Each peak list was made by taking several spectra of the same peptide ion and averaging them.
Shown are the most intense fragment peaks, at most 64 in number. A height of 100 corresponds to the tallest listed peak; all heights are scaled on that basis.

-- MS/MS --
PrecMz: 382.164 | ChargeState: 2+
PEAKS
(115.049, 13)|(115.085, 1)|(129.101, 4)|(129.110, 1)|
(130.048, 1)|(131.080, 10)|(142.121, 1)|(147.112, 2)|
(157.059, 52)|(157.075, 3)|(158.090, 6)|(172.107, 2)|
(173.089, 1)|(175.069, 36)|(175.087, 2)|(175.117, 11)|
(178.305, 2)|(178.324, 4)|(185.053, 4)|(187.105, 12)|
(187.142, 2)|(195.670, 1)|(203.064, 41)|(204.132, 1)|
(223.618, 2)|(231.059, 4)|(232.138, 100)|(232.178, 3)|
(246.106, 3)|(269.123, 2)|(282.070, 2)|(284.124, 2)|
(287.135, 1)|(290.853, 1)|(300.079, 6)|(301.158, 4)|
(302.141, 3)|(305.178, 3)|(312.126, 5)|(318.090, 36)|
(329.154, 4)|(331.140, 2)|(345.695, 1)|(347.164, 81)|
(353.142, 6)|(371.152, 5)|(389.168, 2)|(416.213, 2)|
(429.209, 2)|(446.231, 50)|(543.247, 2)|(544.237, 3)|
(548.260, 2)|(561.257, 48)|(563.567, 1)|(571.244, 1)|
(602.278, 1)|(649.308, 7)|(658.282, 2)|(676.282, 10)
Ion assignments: 129.110 immonium R, 158.090 y1-NH3, 175.069 a2, 175.117 y1, 185.053 b2-H2O, 203.064 b2, 223.618 y4^2+, 231.059 DD internal, 232.138 y2, 300.079 b3-H2O, 318.090 b3, 329.154 y3-H2O, 347.164 y3, 446.231 y4, 543.247 y5-H2O, 561.257 y5, 676.282 y6
Candidate: SDDVN[+0.9840]GR
Conf.: confident
Explained intensity: 71% | Bond coverage: 6 of 6 | Organism: Escherichia coli | Stretches of unproven order: none

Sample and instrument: The sample material stems from Escherichia coli. Fragmentation mode: HCD.